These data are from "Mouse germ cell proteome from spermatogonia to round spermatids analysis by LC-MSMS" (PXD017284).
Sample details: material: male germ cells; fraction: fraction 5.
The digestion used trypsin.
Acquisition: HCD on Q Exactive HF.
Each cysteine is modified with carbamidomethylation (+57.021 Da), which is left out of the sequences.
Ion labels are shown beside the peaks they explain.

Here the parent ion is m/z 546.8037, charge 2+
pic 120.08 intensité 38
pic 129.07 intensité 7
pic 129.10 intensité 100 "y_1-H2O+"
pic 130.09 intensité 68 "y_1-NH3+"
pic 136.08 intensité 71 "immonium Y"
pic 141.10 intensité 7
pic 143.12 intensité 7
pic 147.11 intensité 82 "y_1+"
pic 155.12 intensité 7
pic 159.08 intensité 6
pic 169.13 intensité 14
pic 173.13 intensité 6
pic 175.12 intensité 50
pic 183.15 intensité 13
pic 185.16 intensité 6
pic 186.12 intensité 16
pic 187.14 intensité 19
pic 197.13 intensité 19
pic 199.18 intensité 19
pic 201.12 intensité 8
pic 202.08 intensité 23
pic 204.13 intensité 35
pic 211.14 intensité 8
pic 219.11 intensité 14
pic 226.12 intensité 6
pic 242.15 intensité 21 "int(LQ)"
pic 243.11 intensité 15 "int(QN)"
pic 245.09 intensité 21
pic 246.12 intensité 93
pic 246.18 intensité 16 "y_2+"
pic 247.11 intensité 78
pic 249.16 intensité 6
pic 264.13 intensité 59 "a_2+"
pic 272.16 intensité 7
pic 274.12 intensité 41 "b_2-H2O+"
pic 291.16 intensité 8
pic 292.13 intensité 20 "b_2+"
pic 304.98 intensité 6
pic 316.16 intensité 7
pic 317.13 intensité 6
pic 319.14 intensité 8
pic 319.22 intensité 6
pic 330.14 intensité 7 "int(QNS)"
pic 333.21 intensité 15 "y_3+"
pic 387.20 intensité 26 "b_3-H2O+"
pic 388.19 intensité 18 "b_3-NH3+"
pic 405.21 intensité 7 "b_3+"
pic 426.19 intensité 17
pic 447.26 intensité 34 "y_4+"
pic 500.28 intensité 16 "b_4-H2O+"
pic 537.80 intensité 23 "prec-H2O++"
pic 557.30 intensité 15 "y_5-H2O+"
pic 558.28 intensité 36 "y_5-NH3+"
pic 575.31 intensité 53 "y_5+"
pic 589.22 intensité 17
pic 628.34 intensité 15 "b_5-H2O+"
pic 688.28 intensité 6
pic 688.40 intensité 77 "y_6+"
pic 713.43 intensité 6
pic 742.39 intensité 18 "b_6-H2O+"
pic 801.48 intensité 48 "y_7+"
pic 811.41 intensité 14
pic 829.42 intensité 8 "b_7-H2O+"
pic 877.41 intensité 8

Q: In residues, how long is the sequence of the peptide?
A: Its length is 9 residues.

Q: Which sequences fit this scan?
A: QYLLQNSVK
Confidence in the match: secure
Other candidates: -